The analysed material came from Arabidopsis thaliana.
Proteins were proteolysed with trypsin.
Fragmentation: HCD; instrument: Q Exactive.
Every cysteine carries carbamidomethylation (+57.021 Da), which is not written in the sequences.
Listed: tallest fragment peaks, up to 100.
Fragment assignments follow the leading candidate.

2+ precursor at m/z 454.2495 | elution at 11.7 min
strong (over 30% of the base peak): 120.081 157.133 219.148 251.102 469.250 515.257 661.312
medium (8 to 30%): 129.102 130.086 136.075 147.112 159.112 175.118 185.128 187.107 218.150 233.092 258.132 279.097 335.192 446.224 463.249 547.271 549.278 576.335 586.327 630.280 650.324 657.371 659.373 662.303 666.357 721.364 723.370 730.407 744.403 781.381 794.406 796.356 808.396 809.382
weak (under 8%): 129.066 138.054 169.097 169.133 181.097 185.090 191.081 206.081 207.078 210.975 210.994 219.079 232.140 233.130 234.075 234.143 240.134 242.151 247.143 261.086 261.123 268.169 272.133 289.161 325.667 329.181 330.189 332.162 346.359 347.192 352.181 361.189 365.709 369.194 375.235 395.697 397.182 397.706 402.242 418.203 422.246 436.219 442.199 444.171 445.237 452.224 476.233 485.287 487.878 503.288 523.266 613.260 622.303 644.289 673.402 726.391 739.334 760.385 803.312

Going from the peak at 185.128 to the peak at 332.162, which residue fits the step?
The match is methionine (M) with oxidation: gap 147.034, residue mass 147.035.

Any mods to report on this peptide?
Yes, the following: oxidation on M3.

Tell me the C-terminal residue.
Lysine (K).

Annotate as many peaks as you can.
y1 147.112 | y2 234.143 | y3 335.192 | y4 463.249 | y5 576.335 | y6 723.370 | y7 794.406 | y7++ 397.706 | b2 185.128 | b3 332.162 | y1-H2O 129.102 | y1-NH3 130.086 | y4-NH3 446.224 | y6-CH4SO 659.373 | y7-CH4SO 730.407 | y7-CH4SO++ 365.709 | a2 157.133 | p-CH4SO++ 422.246 | p-H2O++ 445.237

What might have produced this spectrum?
IAM[Oxidation]IQTSK - 0.99
Probable co-eluting peptide: FVNAEEAK (2+), giving y2 218.150 | b2 247.143 | y3 347.192 | b3 361.189 | y4 476.233 | y5 547.271 | y6 661.312 | y7 760.385